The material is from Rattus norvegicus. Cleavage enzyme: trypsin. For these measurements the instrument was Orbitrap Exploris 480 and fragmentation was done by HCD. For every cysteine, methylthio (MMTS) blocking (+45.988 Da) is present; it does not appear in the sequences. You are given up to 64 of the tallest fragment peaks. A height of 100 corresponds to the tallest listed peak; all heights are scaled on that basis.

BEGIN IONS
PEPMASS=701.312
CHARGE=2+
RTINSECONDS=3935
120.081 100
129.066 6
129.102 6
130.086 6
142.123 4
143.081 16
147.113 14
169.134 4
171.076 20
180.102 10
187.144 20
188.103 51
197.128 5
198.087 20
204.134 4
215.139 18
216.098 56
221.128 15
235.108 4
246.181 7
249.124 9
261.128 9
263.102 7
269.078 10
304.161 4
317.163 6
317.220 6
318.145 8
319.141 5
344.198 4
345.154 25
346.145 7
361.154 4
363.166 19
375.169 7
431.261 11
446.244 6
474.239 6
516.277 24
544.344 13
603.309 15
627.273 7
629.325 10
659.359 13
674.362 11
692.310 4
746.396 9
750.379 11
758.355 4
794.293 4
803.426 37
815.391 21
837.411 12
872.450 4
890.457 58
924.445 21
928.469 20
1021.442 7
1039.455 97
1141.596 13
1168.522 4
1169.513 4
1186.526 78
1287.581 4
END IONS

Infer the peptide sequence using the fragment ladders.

A precursor at m/z 701.312 with charge 2+ means a neutral mass of 1400.609 Da.

Here is the y series, read from the C-terminus and starting from water plus a proton (19.018):
y1 147.113: +128.095 = K
y2 246.181: +99.068 = V
y3 317.220: +71.039 = A
y4 431.261: +114.041 = N
y5 544.344: +113.083 = L/I
y ion 803.426: +259.082 = a gap, perhaps M + Q
y ion 890.457: +87.031 = S
y ion 1039.455: +148.998 = C(+45.99)
y ion 1186.526: +147.071 = F
y ion 1287.581: +101.055 = T
From the last y ion to the whole peptide (MH+): 114.04 = N

b series from the N-terminal end, starting value H+ (1.007):
b2 216.098: +215.091 = a gap, perhaps N + T, or Q + S
b3 363.166: +147.068 = F

Combined: NTFCS[259.082 Da]LNAVK. These steps give only the mass of each gap. Read L as L or I.

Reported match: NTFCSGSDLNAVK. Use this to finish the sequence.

259.082 Da is GSD, whose residues add up to 259.080.
Whole peptide: calculated 1400.606 Da, measured 1400.609.

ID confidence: confident, 99%
Marked peaks: 120.081 immonium F; 129.102 y1-H2O; 130.086 y1-NH3; 147.113 y1; 188.103 a2; 198.087 b2-H2O; 216.098 b2; 221.128 int(TF-CO); 246.181 y2; 249.124 int(TF); 317.220 y3; 345.154 b3-H2O; 363.166 b3; 431.261 y4; 544.344 y5; 692.310 parent-H2O 2+; 803.426 y8; 872.450 y9-H2O; 890.457 y9; 1021.442 y10-H2O; 1039.455 y10; 1168.522 y11-H2O; 1186.526 y11; 1287.581 y12
Probable second peptide in the scan: LTFDSSFSPNTGK/2 at m/z 700.84, with 204.134 y2; 215.139 b2; 516.277 y5; 603.309 y6; 750.379 y7; 837.411 y8; 924.445 y9